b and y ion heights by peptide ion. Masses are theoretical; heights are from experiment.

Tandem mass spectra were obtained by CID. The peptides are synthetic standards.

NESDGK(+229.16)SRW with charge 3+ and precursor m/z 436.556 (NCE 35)
181.103	20	y2++
205.097	30	y1+
244.093	200	b2+
331.125	30	b3+
361.198	10	y2+
403.248	30	y4++
431.758	80	y5++
446.152	10	b4+
448.230	80	y3+
474.235	10	b7++
489.272	200	y6++
532.788	999	y7++
552.286	80	b8++
597.309	40	y8++

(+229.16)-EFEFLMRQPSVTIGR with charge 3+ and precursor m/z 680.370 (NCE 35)
232.140	26	y2+
345.224	26	y3+
359.213	131	b1+
365.216	26	y7++
429.246	26	y8++
446.272	92	y4+
506.281	92	b2+
507.296	66	y9++
545.341	66	y5+
572.816	53	y10++
591.813	644	b7++
629.358	66	y11++
632.373	118	y6+
635.324	592	b3+
655.842	289	b8++
702.893	999	y12++
704.368	197	b9++
729.425	880	y7+
747.884	145	b10++
767.414	105	y13++
782.392	473	b4+
797.418	315	b11++
840.948	618	y14++
847.942	579	b12++
857.484	342	y8+
895.476	565	b5+
904.484	171	b13++
932.995	683	b14++
1026.517	158	b6+
1182.618	26	b7+

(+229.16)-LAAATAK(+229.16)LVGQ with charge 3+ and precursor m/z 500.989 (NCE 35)
147.076	20	y1+
204.098	100	y2+
303.166	30	y3+
343.254	40	b1+
387.258	40	y5++
414.291	60	b2+
416.250	150	y4+
422.776	60	y6++
473.300	330	y7++
485.328	30	b3+
543.358	100	b7++
544.337	30	y9++
556.366	10	b4+
599.900	200	b8++
649.434	999	b9++
657.413	10	b5+
677.945	300	b10++
728.450	20	b6+
773.508	10	y5+
844.545	30	y6+